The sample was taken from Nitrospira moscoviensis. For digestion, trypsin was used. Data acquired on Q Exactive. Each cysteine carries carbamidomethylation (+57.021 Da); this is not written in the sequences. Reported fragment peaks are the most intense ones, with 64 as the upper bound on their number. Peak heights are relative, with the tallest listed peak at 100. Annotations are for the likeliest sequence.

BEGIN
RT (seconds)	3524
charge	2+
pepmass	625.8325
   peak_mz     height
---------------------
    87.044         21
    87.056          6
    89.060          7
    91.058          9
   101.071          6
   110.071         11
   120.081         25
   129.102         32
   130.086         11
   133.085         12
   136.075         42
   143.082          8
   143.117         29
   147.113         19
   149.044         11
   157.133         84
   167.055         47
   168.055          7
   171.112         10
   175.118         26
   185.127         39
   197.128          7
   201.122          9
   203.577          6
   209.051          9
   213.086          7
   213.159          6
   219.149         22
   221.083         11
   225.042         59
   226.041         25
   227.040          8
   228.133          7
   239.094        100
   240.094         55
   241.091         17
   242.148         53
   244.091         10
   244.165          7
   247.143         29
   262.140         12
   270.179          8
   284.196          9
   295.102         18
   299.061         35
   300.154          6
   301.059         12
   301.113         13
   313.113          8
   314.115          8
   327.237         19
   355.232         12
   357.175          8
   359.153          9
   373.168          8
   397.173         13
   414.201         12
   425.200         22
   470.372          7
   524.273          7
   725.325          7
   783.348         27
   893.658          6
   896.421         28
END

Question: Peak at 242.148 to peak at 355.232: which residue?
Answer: With a residue mass of 113.084, leucine or isoleucine (L/I) matches the gap of 113.084.

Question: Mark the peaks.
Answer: y1+ +K = 147.113, y2+ +D = 262.140, y3+ +Y = 425.200, y4+ +V = 524.273, y7+ +GSD = 783.348, b2+ +AI = 185.127, b3+ +G = 242.148, b4+ +I = 355.232, y1-H2O+ = 129.102, y1-NH3+ = 130.086, a2+ = 157.133, a4+ = 327.237, IGI internal = 284.196, GSDV internal = 359.153, LGSD internal = 373.168, imm Y = 136.075

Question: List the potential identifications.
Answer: AIGILGSDVYDK, 0.99

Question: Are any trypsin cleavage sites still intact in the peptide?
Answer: None.

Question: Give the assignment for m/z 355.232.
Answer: The annotation at m/z 355.232 is b4+, which stands for the first 4 residues (AIGI), charge 1+.

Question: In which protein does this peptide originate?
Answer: Uncharacterized protein (NITMOv2_1004, A0A0K2G8Z6), residues 475 to 486.

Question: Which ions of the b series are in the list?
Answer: b2, b3 and b4.